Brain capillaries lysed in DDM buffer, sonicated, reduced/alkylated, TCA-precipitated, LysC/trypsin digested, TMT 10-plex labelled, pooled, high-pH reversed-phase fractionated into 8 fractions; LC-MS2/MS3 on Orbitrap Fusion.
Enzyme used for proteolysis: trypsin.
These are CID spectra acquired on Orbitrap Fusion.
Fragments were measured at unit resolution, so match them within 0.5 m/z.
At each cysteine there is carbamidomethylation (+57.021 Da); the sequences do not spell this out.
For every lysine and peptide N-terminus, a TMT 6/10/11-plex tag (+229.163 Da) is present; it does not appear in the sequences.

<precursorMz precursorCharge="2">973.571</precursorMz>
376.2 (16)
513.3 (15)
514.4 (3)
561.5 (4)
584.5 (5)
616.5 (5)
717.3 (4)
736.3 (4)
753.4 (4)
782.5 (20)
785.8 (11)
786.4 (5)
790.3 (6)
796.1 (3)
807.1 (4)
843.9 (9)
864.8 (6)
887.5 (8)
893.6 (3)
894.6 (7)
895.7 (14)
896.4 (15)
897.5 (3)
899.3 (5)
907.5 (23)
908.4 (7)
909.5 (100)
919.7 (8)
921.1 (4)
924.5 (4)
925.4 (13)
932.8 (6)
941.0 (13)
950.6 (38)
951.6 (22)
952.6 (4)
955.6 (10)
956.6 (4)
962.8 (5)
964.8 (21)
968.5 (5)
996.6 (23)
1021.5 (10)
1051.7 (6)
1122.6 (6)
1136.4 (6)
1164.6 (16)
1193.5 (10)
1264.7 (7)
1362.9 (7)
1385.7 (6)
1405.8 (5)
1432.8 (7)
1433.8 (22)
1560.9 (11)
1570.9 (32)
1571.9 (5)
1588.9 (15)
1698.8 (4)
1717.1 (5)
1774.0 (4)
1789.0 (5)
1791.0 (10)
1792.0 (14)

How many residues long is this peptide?
16 residues in total.

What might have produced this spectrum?
RGAPAAATAPAPTAHK, 99%

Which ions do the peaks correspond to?
- y1, 376.2
- y2, 513.3
- b3, 514.4
- y3, 584.5
- b6-NH3, 736.3
- b6, 753.4
- y5, 782.5
- b8-H2O, 907.5
- b8-H2O isotope, 908.4
- b8, 925.4
- y7, 950.6
- y7 isotope, 951.6
- parent-H2O²⁺, 964.8
- a9, 968.5
- b9, 996.6
- y8, 1021.5
- y9, 1122.6
- b11, 1164.6
- y11, 1264.7
- a14, 1405.8
- y13, 1432.8
- b14, 1433.8
- y15, 1560.9
- b15, 1570.9
- b15 isotope, 1571.9

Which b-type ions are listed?
b3, b6, b8, b9, b11, b14 and b15.

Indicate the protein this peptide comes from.
Histone H1.10 (H1-10, Q92522), residues 128 to 143.

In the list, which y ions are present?
y1, y2, y3, y5, y7, y8, y9, y11, y13 and y15.

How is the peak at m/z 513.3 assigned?
m/z 513.3 corresponds to y2, i.e. the last 2 residues (HK), charge 1+.